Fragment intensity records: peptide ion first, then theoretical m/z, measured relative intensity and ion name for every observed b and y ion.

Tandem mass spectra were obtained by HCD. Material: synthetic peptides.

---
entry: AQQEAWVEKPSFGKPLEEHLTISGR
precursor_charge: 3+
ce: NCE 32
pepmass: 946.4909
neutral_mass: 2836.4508
mzs: [175.12,200.10,232.14,319.17,328.16,392.23,432.26,457.20,521.27,528.24,533.30,577.81,626.34,646.39,690.39,714.32,718.90,783.45,792.43,813.39,835.95,884.47,912.49,942.43,948.52,1013.04,1041.53,1062.58,1096.54,1153.08,1154.62,1155.62,1191.13,1251.67,1255.66,1319.68,1379.76,1436.79,1583.85,1586.80,1670.89,1767.94,1896.03]
intensities: [6,49,4,16,23,4,8,23,3,19,28,3,52,22,6,15,5,29,6,9,4,69,21,5,38,29,18,36,2,2,8,36,23,100,15,9,4,10,1,4,3,23,2]
label: ["y1","b2","y2","y3","b3","y7(2+)","y4","b4","y9(2+)","b5","y5","y10(2+)","y11(2+)","y6","y12(2+)","b6","y13(2+)","y7","y14(2+)","b7","y15(2+)","y16(2+)","y8","b8","y17(2+)","y18(2+)","y9","y19(2+)","b19(2+)","b20(2+)","y10","y20(2+)","y21(2+)","y11","y22(2+)","y23(2+)","y12","y13","y14","b14","y15","y16","y17"]

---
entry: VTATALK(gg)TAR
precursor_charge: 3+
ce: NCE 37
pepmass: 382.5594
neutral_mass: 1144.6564
mzs: [175.12,201.12,246.16,272.16,295.17,347.20,351.72,373.21,387.24,400.24,589.34,702.43,773.46,799.47,874.51,945.55]
intensities: [49,19,26,1,3,100,11,1,2,3,74,55,51,1,30,3]
label: ["y1","b2","y2","b3","y4(2+)","y3","y5(2+)","b4","y6(2+)","b7(2+)","y4","y5","y6","b7","y7","y8"]

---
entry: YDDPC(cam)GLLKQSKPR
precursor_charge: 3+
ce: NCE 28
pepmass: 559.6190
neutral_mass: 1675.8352
mzs: [272.17,279.10,372.23,394.12,428.77,487.30,513.82,593.84,615.36,642.37,699.88,743.45,757.39,856.54,1026.64]
intensities: [3,17,2,13,2,3,5,9,5,100,52,3,41,2,1]
label: ["y2","b2","y6(2+)","b3","y7(2+)","y4","y9(2+)","y10(2+)","y5","y11(2+)","y12(2+)","y6","y13(2+)","y7","y9"]

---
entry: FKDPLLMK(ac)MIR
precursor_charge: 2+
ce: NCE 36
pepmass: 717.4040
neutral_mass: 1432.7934
mzs: [175.12,276.17,391.20,419.24,522.31,589.35,720.39,833.47,946.56,1043.61,1158.64]
intensities: [7,10,20,4,5,5,17,21,10,100,35]
label: ["y1","b2","b3","y3","y8(2+)","y4","y5","y6","y7","y8","y9"]

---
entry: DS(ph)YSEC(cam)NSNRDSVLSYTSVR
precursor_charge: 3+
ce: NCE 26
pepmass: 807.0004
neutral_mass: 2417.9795
mzs: [175.12,283.03,462.27,625.33,641.84,698.86,712.36,742.38,799.40,825.45,879.42,924.51,943.94,987.45,1011.55,1068.98]
intensities: [5,7,13,27,5,7,70,19,20,68,59,7,42,100,7,12]
label: ["y1","b2","y4","y5","y11(2+)","y12(2+)","y6","y13(2+)","y14(2+)","y7","y15(2+)","y8","y16(2+)","y17(2+)","y9","y18(2+)"]

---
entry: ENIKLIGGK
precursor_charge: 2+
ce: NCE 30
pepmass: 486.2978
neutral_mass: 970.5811
mzs: [147.11,204.13,244.17,261.16,308.21,356.22,364.76,374.24,421.78,485.27,487.32,598.36,711.44,842.55]
intensities: [15,15,1,100,3,12,2,44,8,8,46,3,4,1]
label: ["y1","y2","y5(2+)","y3","y6(2+)","b6(2+)","y7(2+)","y4","y8(2+)","b4","y5","b5","b6","y8"]

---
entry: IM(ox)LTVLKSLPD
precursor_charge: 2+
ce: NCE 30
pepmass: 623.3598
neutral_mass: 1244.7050
mzs: [231.10,261.13,344.18,374.21,451.77,475.26,559.31,566.82,574.33,672.39,687.41,771.46,815.51,872.51,902.54,985.59,1015.62,1132.63]
intensities: [100,52,3,10,2,5,9,2,7,11,4,7,1,13,8,15,7,2]
label: ["y2","b2","y3","b3","b8(2+)","b4","y5","y10(2+)","b5","y6","b6","y7","b7","y8","b8","y9","b9","y10"]

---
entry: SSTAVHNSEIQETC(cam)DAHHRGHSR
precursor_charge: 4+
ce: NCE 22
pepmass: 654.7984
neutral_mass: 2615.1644
mzs: [457.20,530.90,568.60,577.78,616.78,642.30,667.30,724.32,731.82,781.02,795.85,814.71,852.39,913.40,1026.49]
intensities: [10,20,20,10,40,20,80,40,100,20,80,40,20,50,30]
label: ["b9(2+)","y13(3+)","y14(3+)","b11(2+)","y10(2+)","b12(2+)","y11(2+)","y18(3+)","y12(2+)","y20(3+)","y13(2+)","y21(3+)","y14(2+)","b9","b10"]

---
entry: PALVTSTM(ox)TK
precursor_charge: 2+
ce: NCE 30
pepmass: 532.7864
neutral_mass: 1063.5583
mzs: [147.11,169.10,248.16,282.18,381.25,395.20,482.30,496.24,583.28,684.32,783.39,896.48,918.46,967.51]
intensities: [20,100,4,71,20,5,4,9,20,80,55,63,3,35]
label: ["y1","b2","y2","b3","b4","y3","b5","y4","y5","y6","y7","y8","b9","y9"]

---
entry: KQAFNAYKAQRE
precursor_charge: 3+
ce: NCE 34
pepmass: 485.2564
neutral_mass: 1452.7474
mzs: [148.06,257.16,295.16,304.16,316.18,328.20,330.68,397.71,432.22,433.23,475.27,490.25,503.26,511.77,563.79,589.31,599.30,631.35,660.35,663.33,794.42,823.41,865.45,979.50,1126.56]
intensities: [8,3,3,6,16,3,1,10,19,10,4,16,100,1,20,10,66,68,18,37,26,6,11,10,6]
label: ["y1","b2","b5(2+)","y2","y5(2+)","b3","b6(2+)","y6(2+)","y3","y7(2+)","b4","y8(2+)","y4","b9(2+)","y9(2+)","b5","y10(2+)","y5","b6","y11(2+)","y6","b7","y7","y8","y9"]

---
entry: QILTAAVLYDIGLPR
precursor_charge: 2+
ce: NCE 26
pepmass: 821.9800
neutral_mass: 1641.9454
mzs: [175.12,242.15,272.17,355.23,385.26,442.28,456.28,527.32,555.36,598.36,670.39,697.42,810.51,833.45,946.54,1045.60,1116.64,1187.68,1288.73,1401.81]
intensities: [9,60,54,31,20,35,19,13,25,17,31,20,8,78,97,66,100,34,65,43]
label: ["y1","b2","y2","b3","y3","y4","b4","b5","y5","b6","y6","b7","b8","y7","y8","y9","y10","y11","y12","y13"]